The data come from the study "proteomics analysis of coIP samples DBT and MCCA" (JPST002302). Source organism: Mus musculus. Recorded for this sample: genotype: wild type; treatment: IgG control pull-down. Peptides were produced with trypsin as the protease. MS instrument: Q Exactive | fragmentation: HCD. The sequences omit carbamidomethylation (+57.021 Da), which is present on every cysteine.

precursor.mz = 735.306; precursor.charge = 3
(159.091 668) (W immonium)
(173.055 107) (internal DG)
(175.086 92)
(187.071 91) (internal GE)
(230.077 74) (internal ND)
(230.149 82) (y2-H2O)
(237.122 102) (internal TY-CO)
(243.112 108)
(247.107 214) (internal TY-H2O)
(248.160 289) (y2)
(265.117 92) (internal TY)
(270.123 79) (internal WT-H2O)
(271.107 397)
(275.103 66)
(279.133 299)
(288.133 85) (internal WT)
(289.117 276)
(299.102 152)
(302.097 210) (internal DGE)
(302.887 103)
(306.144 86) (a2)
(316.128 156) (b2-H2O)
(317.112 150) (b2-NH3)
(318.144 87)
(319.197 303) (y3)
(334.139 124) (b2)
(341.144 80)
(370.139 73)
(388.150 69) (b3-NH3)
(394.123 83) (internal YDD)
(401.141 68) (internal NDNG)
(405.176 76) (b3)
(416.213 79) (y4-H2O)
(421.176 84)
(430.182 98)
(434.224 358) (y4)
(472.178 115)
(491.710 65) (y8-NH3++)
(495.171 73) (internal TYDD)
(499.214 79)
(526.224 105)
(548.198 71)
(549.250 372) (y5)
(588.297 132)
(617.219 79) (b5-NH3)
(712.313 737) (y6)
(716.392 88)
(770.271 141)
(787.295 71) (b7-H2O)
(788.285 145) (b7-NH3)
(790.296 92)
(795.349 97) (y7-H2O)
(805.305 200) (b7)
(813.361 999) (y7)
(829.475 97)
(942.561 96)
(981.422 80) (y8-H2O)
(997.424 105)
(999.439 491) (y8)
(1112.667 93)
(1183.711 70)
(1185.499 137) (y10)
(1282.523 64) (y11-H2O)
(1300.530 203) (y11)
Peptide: [+42.0106]-QYANDNGVDGEWTYDDATK
Reliability: 0.75
Alternative assignments: none of these (0.25)